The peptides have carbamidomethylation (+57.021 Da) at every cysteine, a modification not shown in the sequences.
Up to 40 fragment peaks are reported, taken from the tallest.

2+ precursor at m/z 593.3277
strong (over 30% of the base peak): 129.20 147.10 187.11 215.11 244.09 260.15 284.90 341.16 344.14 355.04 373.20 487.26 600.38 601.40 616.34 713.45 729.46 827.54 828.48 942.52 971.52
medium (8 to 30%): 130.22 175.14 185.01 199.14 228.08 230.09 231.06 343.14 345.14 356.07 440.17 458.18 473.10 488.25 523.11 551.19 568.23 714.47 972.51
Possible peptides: {"RSLDPDEIIK": "90%"}
Explained intensity: 17%; Bond coverage: 4 of 9; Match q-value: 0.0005; From protein: histidine kinase (Tery_3790, Q10Y38); Location: 267-276
Ions assigned: 942.52 -> y8, 373.20 -> y3, 129.20 -> a1 or y1-H2O, 147.10 -> y1, 244.09 -> b2, 260.15 -> y2, 551.19 -> b5-H2O

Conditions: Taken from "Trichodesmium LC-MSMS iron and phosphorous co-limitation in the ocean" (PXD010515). Source species: Trichodesmium erythraeum IMS101. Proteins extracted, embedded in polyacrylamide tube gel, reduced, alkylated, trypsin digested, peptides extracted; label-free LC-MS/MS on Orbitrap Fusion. Recorded for this sample: strain: IMS101. Digestion of the proteins employed trypsin. The mass spectrometer was Orbitrap Fusion. Expect fragment mass errors of up to 0.5 m/z.